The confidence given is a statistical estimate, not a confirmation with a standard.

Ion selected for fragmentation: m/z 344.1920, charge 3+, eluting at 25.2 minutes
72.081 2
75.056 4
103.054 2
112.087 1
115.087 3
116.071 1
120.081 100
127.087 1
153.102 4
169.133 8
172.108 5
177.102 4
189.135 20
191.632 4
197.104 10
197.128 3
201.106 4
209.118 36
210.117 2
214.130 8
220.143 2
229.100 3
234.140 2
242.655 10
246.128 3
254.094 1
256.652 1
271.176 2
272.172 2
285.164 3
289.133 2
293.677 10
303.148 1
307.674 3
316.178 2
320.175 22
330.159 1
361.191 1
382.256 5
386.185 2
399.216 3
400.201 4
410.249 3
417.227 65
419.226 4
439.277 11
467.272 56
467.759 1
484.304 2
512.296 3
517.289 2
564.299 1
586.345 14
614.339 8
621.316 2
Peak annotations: 72.08 = imm(V) | 112.09 = imm(R-NH3) | 120.08 = imm(F) | 169.13 = internal-PV-CO | 172.11 = y1-NH3 | 189.14 = y1 | 197.10 = b2-NH3 | 197.13 = internal-PV | 201.11 = internal-PM-CO | 209.12 = y3²⁺ | 214.13 = b2 | 229.10 = internal-PM | 234.14 = b5²⁺ | 303.15 = y2-NH3 | 307.67 = b6²⁺ | 320.18 = y2 | 382.26 = a4 | 399.22 = y3-H2O | 400.20 = y3-NH3 | 410.25 = b4 | 417.23 = y3 | 439.28 = a5 | 467.27 = b5 | 564.30 = y4 | 586.35 = a6 | 614.34 = b6 | 621.32 = y5
Likeliest peptide: GRPVGFPMR(me) [firm]
Modifications: methylation on R9
Calculated monoisotopic mass: 1029.5542 Da
Mass error: -0.0 ppm
Matched intensity: 83%
Bonds covered: 6 of 8
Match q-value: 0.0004
Order not fixed by the main ion series: G1-R2, P3-V4

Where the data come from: The specimen is from Homo sapiens. The digesting enzyme was trypsin. Dissociation method: HCD.